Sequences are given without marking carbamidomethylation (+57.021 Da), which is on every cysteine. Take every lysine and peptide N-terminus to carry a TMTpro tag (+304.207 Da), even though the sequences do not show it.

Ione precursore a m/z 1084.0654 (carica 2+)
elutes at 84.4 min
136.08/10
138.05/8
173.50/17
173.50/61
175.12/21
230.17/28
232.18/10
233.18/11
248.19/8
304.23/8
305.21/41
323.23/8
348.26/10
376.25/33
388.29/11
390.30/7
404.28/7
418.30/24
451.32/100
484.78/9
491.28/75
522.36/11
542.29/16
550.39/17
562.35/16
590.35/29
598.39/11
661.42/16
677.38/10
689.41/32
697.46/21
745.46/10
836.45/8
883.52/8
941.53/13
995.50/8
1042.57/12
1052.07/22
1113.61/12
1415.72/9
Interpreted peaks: 451.32 [y1+ +K]; 550.39 [y2+ +V]; 697.46 [y3+ +F]; 941.53 [y5+ +ED]; 1042.57 [y6+ +T]; 1113.61 [y7+ +A]; 376.25 [b1+ +A]; 491.28 [b2+ +D]; 590.35 [b3+ +V]; 689.41 [b4+ +V]; 836.45 [b5+ +M[Oxidation]]; 348.26 [a1+]; 562.35 [a3+]; 661.42 [a4+]; 1052.07 [precursor-CH4SO++]; 305.21 [intact tag]
Ranked matches:
#1 ADVVM[Oxidation]SMATEDFVK (98%)
Modifications: oxidation on M5 | Explained intensity: 58%

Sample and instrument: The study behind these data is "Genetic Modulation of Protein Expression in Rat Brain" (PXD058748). Taxon: Rattus norvegicus. The sample: material: whole brain. Protein digestion was performed with trypsin. For these measurements the instrument was Orbitrap Fusion and fragmentation was done by HCD.